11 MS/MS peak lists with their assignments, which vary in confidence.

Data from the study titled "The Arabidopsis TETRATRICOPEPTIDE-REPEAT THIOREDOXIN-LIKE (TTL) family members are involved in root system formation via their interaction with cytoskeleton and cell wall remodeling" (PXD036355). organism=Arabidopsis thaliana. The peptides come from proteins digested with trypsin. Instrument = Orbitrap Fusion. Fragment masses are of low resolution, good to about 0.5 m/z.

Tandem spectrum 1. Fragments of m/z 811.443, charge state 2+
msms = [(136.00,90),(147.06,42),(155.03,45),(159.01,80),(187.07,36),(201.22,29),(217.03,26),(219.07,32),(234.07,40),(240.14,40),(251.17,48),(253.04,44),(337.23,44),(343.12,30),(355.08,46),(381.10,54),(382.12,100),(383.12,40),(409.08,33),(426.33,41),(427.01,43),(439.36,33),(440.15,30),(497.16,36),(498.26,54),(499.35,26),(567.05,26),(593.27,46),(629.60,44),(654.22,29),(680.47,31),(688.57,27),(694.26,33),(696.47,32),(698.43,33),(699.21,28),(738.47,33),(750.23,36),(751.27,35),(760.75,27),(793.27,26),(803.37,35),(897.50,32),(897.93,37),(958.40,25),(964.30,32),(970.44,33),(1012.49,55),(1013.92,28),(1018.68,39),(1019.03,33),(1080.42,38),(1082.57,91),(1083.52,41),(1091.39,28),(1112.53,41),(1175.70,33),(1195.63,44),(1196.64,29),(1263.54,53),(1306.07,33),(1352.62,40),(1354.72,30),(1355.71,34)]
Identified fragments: 147.06 is y1, 234.07 is y2, 1012.49 is y10, 1354.72 is y13, 382.12 is b3, 497.16 is b4, 217.03 is y2-NH3, 251.17 is b2-NH3, 593.27 is b5-NH3, 793.27 is b7-NH3, 240.14 is a2, 136.00 is Imm-Y
First choice: [Delta:H(2)C(2)]-LKNDISLLYSSGASK (85%)
Modifications: an acetaldehyde adduct on the N-terminus; Bonds covered: 6 of 14; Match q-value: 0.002; Order taken from the database: L1-K2, S6-A13

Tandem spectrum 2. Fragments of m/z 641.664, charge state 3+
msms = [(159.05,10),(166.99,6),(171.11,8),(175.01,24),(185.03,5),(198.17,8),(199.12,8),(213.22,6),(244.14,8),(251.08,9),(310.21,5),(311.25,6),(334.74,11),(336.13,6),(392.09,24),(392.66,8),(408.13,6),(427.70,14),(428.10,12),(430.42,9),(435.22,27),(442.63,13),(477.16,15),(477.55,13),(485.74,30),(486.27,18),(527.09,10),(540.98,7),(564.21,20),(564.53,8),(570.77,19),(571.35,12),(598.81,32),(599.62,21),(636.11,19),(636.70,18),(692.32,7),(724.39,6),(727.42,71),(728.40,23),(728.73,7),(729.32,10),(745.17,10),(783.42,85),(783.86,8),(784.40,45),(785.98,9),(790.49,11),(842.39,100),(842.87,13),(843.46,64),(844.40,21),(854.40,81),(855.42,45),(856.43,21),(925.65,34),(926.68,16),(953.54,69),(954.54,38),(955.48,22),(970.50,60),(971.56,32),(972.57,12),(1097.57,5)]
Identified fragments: 175.01 is y1, 435.22 is y3, 564.21 is y4, 727.42 is y5, 842.39 is y6, 970.50 is y7, 485.74 is y7²⁺, 570.77 is y9²⁺, 785.98 is y12²⁺, 334.74 is b5²⁺, 783.42 is b6, 392.09 is b6²⁺, 854.40 is b7, 427.70 is b7²⁺, 953.54 is b8, 477.55 is b8²⁺, 598.81 is b10²⁺, 745.17 is b12²⁺, 336.13 is b3-NH3, 159.05 is Imm-W, 728.40 is y5 13C, 855.42 is b7 13C, 954.54 is b8 13C, 971.56 is y7 13C
First choice: [Delta:H(2)C(2)]-LGRWEDAVKDYEFLR (50%)

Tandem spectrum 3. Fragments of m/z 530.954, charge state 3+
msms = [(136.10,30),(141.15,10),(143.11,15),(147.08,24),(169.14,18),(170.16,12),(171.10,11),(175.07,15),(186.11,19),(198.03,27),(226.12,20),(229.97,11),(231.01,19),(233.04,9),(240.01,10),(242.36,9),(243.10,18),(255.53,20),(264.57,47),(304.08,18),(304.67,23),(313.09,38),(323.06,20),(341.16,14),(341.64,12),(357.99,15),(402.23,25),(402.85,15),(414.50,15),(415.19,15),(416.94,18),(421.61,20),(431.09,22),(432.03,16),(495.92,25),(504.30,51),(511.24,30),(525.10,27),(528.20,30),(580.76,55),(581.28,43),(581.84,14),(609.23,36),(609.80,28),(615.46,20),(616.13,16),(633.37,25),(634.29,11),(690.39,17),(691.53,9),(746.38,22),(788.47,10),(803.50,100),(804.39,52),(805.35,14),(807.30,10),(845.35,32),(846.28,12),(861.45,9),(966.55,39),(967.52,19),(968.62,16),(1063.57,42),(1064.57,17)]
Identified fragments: 147.08 is y1, 504.30 is y4, 633.37 is y5, 746.38 is y6, 803.50 is y7, 402.23 is y7²⁺, 966.55 is y8, 1063.57 is y9, 580.76 is y10²⁺, 243.10 is b2, 528.20 is b5, 264.57 is b5²⁺, 313.09 is b6²⁺, 788.47 is b7, 845.35 is b8, 226.12 is b2-NH3, 511.24 is b5-NH3, 525.10 is precursor-H2O³⁺, 136.10 is Imm-Y, 634.29 is y5 13C, 804.39 is y7 13C, 846.28 is b8 13C, 967.52 is y8 13C, 1064.57 is y9 13C
First choice: GK[Carbamidomethyl]TSPPYGLETQKK (45%) or [Carbamidomethyl]-GKTSPPYGLETQKK (25%)
The site of the modification is ambiguous.

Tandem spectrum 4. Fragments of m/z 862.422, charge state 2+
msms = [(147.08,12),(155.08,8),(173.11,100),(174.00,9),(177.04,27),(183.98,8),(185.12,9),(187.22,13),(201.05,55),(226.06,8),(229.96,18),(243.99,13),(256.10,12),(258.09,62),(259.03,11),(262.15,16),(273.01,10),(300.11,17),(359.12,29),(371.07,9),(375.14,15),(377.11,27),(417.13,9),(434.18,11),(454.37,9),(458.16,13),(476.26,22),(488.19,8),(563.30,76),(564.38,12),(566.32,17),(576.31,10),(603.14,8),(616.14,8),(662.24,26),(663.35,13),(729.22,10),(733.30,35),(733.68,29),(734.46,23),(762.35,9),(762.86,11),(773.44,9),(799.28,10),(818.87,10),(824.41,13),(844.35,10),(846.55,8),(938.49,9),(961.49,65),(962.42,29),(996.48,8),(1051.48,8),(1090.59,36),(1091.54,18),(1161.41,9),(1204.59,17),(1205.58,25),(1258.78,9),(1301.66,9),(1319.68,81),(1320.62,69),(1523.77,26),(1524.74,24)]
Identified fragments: 147.08 is y1, 262.15 is y2, 375.14 is y3, 476.26 is y4, 563.30 is y5, 662.24 is y6, 733.30 is y7, 961.49 is y9, 1090.59 is y10, 1205.58 is y11, 1319.68 is y12, 1523.77 is y14, 762.35 is y14²⁺, 818.87 is y15²⁺, 201.05 is b2, 258.09 is b3, 1161.41 is b11, 1301.66 is y12-H2O, 844.35 is b8-H2O, 173.11 is a2, 564.38 is y5 13C, 663.35 is y6 13C, 962.42 is y9 13C, 1091.54 is y10 13C, 1320.62 is y12 13C, 1524.74 is y14 13C
First choice: SLGFNN[Deamidated]EVEAVSTLDK (50%) or SLGFN[Deamidated]NEVEAVSTLDK (45%)
The site of the modification is ambiguous.

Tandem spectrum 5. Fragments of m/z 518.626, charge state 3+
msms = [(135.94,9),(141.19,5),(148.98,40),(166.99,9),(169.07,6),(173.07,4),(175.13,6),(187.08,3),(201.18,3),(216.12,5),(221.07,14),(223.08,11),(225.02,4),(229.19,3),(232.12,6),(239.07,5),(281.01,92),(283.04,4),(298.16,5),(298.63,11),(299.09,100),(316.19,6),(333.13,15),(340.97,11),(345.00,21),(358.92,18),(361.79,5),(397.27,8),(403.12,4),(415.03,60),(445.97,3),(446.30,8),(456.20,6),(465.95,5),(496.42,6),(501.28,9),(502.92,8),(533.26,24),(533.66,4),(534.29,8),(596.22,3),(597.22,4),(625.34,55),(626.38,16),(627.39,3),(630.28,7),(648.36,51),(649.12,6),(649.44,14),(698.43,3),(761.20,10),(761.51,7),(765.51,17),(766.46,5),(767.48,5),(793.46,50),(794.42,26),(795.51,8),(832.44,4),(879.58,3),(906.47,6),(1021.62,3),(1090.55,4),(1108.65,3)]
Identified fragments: 175.13 is y1, 232.12 is y2, 333.13 is y3, 166.99 is y3²⁺, 446.30 is y4, 533.26 is y5, 648.36 is y6, 761.51 is y7, 832.44 is y8, 148.98 is b2²⁺, 496.42 is b4, 625.34 is b5, 361.79 is b6²⁺, 793.46 is b7, 397.27 is b7²⁺, 906.47 is b8, 1021.62 is b9, 1108.65 is b10, 1090.55 is b10-H2O, 626.38 is b5 13C, 794.42 is b7 13C
First choice: [Delta:H(2)C(2)]-RLSLEPAIDSITGR (30%)

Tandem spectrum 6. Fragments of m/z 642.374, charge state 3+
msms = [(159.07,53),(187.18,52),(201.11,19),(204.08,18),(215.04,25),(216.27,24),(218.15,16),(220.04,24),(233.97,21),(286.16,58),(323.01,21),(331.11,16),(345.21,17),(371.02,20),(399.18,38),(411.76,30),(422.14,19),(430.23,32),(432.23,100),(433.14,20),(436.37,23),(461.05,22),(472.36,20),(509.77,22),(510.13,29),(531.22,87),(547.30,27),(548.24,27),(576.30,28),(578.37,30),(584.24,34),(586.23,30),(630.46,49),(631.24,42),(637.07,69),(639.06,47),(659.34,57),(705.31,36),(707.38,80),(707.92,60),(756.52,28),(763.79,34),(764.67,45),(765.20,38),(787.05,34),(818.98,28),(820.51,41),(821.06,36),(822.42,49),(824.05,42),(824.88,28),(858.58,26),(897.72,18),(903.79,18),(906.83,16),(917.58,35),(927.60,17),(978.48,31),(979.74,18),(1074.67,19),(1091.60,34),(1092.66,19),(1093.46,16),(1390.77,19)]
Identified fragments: 220.04 is y2, 430.23 is y4, 586.23 is y5, 822.42 is y7, 411.76 is y7²⁺, 461.05 is y8²⁺, 978.48 is y9, 1091.60 is y10, 639.06 is y11²⁺, 707.38 is y12²⁺, 763.79 is y13²⁺, 509.77 is y13³⁺, 820.51 is y14²⁺, 547.30 is y14³⁺, 927.60 is y16²⁺, 187.18 is b2, 286.16 is b3, 399.18 is b4, 159.07 is a2, 1092.66 is y10 13C
First choice: ADVLLHK[Carbamidomethyl]IGVHVRPLSN (65%) or ADVLLH[Carbamidomethyl]KIGVHVRPLSN (25%)
The site of the modification is ambiguous.

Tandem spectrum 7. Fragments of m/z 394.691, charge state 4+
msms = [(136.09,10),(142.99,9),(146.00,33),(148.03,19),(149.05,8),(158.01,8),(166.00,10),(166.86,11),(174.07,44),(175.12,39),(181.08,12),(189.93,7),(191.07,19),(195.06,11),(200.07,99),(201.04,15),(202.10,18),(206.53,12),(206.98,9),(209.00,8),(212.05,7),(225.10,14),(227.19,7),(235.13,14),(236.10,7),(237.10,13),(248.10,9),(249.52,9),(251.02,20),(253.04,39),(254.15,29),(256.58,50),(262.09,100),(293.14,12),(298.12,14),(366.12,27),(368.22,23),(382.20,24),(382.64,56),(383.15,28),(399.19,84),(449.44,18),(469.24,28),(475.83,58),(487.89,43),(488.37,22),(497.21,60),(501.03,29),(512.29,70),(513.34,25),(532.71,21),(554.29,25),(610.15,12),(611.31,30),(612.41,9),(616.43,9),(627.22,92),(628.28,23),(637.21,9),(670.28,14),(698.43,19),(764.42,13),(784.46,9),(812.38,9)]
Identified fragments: 175.12 is y1, 262.09 is y2, 399.19 is y3, 200.07 is y3²⁺, 512.29 is y4, 256.58 is y4²⁺, 627.22 is y5, 764.42 is y6, 382.64 is y6²⁺, 487.89 is y11³⁺, 212.05 is b3, 368.22 is b4, 497.21 is b5, 298.12 is b6²⁺, 812.38 is b7, 532.71 is b9²⁺, 382.20 is y3-NH3, 469.24 is a5, 513.34 is y4 13C, 628.28 is y5 13C
First choice: GGPREPW[Dioxidation]HDIHSR (85%)
Modifications: dioxidation on W7; Bonds covered: 11 of 12; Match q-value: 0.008; Order taken from the database: none

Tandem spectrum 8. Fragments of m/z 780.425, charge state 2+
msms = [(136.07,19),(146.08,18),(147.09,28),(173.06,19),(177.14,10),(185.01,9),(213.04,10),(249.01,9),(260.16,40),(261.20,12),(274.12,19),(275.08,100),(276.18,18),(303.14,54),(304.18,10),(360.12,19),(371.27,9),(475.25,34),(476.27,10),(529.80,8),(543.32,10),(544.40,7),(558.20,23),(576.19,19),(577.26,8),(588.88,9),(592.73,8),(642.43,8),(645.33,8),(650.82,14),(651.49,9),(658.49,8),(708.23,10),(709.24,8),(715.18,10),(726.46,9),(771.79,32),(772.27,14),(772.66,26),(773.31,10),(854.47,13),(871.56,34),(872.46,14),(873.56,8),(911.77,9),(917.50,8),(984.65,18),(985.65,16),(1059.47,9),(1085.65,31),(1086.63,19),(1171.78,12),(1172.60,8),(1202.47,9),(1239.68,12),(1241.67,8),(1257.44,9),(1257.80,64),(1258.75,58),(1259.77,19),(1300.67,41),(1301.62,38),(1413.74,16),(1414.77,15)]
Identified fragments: 147.09 is y1, 260.16 is y2, 658.49 is y5, 871.56 is y7, 984.65 is y8, 1085.65 is y9, 543.32 is y9²⁺, 1257.80 is y11, 303.14 is b2, 360.12 is b3, 475.25 is b4, 576.19 is b5, 529.80 is b9²⁺, 1300.67 is b11, 650.82 is b11²⁺, 1413.74 is b12, 371.27 is y3-H2O, 854.47 is y7-NH3, 1239.68 is y11-H2O, 558.20 is b5-H2O, 146.08 is a1, 275.08 is a2, 771.79 is precursor-H2O²⁺, 476.27 is b4 13C, 577.26 is b5 13C, 872.46 is y7 13C, 1086.63 is y9 13C, 1258.75 is y11 13C, 1301.62 is b11 13C, 1414.77 is b12 13C
First choice: [Delta:H(2)C(2)]-FEGDTLVNRIELK (80%)

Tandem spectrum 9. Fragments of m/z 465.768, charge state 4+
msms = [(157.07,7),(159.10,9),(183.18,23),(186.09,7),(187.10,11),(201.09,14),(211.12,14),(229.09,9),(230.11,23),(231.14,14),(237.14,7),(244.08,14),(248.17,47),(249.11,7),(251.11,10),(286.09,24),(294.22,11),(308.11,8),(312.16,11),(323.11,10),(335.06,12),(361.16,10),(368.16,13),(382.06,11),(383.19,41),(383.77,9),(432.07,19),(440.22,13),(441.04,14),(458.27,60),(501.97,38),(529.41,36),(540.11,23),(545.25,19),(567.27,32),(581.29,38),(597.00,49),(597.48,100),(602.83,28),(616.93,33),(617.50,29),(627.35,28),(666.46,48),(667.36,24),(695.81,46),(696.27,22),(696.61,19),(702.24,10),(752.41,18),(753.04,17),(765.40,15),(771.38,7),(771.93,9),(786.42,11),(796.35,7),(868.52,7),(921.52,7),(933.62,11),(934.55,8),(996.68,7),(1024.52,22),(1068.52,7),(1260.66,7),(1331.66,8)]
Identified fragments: 248.17 is y2, 361.16 is y3, 458.27 is y4, 529.41 is y5, 765.40 is y7, 383.19 is y7²⁺, 1068.52 is y10, 627.35 is y11²⁺, 695.81 is y12²⁺, 752.41 is y13²⁺, 501.97 is y13³⁺, 597.48 is y16³⁺, 244.08 is b3, 996.68 is b9, 616.93 is b11²⁺, 1331.66 is b12, 666.46 is b12²⁺, 702.24 is b13²⁺, 440.22 is y4-H2O, 230.11 is y2-H2O or y4²⁺
First choice: AGDLLHK[Carbamidomethyl]FGVHVAPITK (55%) or AGDLLH[Carbamidomethyl]KFGVHVAPITK (10%)
The site of the modification is ambiguous.

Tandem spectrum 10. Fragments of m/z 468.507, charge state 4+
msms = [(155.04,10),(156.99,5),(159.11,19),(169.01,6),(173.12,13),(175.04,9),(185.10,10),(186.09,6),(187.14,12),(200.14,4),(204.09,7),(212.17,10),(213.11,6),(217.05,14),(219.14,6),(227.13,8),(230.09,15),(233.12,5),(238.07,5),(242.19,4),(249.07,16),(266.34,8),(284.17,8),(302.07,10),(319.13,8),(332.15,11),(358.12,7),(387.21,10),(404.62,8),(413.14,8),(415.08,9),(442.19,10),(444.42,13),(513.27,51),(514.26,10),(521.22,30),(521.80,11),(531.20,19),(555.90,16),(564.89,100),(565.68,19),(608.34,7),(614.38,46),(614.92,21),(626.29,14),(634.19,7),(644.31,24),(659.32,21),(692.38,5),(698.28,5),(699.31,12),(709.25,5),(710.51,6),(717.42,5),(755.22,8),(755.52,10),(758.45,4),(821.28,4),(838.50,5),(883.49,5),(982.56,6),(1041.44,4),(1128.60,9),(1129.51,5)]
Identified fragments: 204.09 is y1, 332.15 is y2, 608.34 is y4, 755.52 is y5, 883.49 is y6, 1041.44 is y8, 521.22 is y8²⁺, 1128.60 is y9, 564.89 is y9²⁺, 614.38 is y10²⁺, 699.31 is y12²⁺, 173.12 is b2, 230.09 is b3, 531.20 is b6, 644.31 is b7, 444.42 is b10²⁺, 187.14 is y1-NH3, 555.90 is y9-H2O²⁺, 155.04 is b2-H2O, 212.17 is b3-H2O, 513.27 is b6-H2O, 626.29 is b7-H2O, 514.26 is b6-H2O 13C, 1129.51 is y9 13C
First choice: TAGPFGIVSGTKFEFKK[Carbamidomethyl] (40%) or TAGPFGIVSGTKFEFK[Carbamidomethyl]K (25%)
The site of the modification is ambiguous.

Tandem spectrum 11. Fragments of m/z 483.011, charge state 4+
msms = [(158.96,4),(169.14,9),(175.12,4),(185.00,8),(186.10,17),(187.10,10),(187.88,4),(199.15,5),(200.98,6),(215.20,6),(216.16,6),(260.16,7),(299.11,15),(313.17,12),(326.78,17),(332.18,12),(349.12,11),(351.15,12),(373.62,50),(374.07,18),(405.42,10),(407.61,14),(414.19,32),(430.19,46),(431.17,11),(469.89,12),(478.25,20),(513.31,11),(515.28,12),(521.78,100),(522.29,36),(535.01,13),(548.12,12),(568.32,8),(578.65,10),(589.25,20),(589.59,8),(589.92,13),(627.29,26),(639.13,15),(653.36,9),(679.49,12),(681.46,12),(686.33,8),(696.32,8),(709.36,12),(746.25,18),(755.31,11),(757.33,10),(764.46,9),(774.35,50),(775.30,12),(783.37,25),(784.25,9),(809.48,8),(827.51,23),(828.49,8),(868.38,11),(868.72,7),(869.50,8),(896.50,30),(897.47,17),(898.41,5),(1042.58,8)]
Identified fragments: 260.16 is y2, 515.28 is y5, 827.51 is y8, 414.19 is y8²⁺, 478.25 is y9²⁺, 1042.58 is y10, 521.78 is y10²⁺, 578.65 is y11²⁺, 709.36 is y13²⁺, 627.29 is b4, 774.35 is b5, 653.36 is y6-H2O, 757.33 is b5-NH3, 299.11 is a2, 775.30 is b5 13C, 828.49 is y8 13C
First choice: YYK[Carbamidomethyl]DFLSQGVRPSALK (45%) or [Carbamidomethyl]-YYKDFLSQGVRPSALK (25%)
The site of the modification is ambiguous.